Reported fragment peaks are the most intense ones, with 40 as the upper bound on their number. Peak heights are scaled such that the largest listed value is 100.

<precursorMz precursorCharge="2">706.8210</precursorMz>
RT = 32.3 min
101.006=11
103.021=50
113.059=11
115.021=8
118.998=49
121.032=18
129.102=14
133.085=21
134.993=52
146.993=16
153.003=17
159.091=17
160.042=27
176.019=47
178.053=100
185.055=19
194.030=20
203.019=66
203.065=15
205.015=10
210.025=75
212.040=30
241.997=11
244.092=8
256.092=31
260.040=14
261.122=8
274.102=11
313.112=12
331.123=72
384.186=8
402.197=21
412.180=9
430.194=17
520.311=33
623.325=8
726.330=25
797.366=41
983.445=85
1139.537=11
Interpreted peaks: 520.31 (y4); 623.33 (y5 +C); 726.33 (y6 +C); 797.37 (y7 +A); 983.45 (y8 +W); 1139.54 (y10 +GV); 203.07 (b2 +DS); 274.10 (b3 +A); 331.12 (b4 +G); 430.19 (b5 +V); 129.10 (y1-18); 185.06 (b2-18); 256.09 (b3-18); 313.11 (b4-18); 412.18 (b5-18); 402.20 (a5); 159.09 (imm. W)
Candidate peptides:
1. DSAGVWACCPYLK, probability 0.99
Modifications: none
Calculated monoisotopic mass: 1411.6264 Da
Precursor mass error: +0.7 ppm
Bond coverage: 8 of 12
From protein: Progranulin (Grn, P28798)
Position in protein: 532-544
Taxon: Mus musculus
Observed mass: 1411.627 Da

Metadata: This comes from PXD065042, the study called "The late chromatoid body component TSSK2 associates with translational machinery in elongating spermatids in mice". The biological source of the sample is Mus musculus. Digestion was done with trypsin. How were the spectra acquired? On Q Exactive HF, using HCD.